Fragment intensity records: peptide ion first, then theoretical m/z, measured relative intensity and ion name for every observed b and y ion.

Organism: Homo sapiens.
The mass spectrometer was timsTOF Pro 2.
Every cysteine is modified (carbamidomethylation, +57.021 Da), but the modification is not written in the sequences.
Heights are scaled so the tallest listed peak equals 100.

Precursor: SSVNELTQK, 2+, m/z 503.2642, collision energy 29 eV
274.140	19	b3
275.171	4	y2
376.219	26	y3
388.183	20	b4
489.303	21	y4
517.225	13	b5
618.346	36	y5
630.309	8	b6
732.389	100	y6
831.457	18	y7

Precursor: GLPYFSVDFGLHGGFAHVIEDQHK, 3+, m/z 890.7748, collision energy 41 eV
431.229	84	b4
656.300	16	y5
665.329	74	b6
737.863	71	y13^2
769.384	55	y6
822.916	37	y15^2
868.452	79	y7
953.963	100	y17^2
1005.511	37	y8
1047.014	19	y19^2
1120.548	61	y20^2
1202.079	16	y21^2
1280.638	44	y11

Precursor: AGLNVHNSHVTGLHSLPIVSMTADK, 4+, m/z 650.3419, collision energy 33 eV
242.150	6	b3
262.140	16	y2
333.177	24	y3
356.193	5	b4
376.186	21	y7^2
434.225	21	y4
455.261	5	b5
465.731	33	b9^2
481.255	82	y9^2
515.265	39	b10^2
537.797	32	y10^2
565.265	35	y5
565.789	27	b11^2
592.320	21	b6
594.299	32	b12^2
649.842	6	y12^2
650.841	40	b13^2
652.297	94	y6
706.384	23	y13^2
719.371	31	b14^2
751.365	100	y7
762.887	25	b15^2
793.395	14	b8
819.429	31	b16^2
834.953	22	y16^2
864.450	22	y8
924.497	15	b18^2
930.454	6	b9
961.502	24	y9
1017.548	13	b20^2
1072.549	14	y20^2
1161.618	12	y11

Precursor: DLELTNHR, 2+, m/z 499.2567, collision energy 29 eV
229.118	36	b2
358.161	34	b3
426.221	66	y3
527.268	100	y4
640.353	62	y5
769.395	97	y6

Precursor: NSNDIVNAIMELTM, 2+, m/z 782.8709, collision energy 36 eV
251.106	88	y2
364.190	75	y3
431.152	52	b4
493.233	44	y4
544.236	54	b5
624.273	60	y5
643.305	100	b6
757.348	46	b7
828.385	46	b8
941.469	88	b9
1201.552	73	b11
1314.636	52	b12

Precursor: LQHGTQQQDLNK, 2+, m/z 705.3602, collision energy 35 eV
374.240	24	y3
379.209	92	b3
436.230	45	b4
489.267	100	y4
537.278	78	b5
665.337	98	b6
745.384	47	y6
793.395	22	b7
873.442	45	y7
1031.512	51	y9
1036.481	24	b9

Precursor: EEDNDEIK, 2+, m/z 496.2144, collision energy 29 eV
260.197	40	y2
374.119	9	b3
389.239	23	y3
504.266	74	y4
603.189	19	b5
618.309	18	y5
733.336	100	y6
862.379	33	y7

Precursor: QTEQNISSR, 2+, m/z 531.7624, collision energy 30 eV
262.151	57	y2
349.183	54	y3
359.156	35	b3
462.267	96	y4
576.310	100	y5
704.369	49	y6
833.411	45	y7
888.406	26	b8
934.459	24	y8

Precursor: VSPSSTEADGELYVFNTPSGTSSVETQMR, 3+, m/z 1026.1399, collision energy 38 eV
434.218	54	y3
535.266	100	y4
664.308	100	y5
759.352	23	b8
870.915	90	y16^2
1038.488	94	y9
1102.020	96	y20^2
1173.527	52	b12
1182.542	48	y11
1279.595	92	y12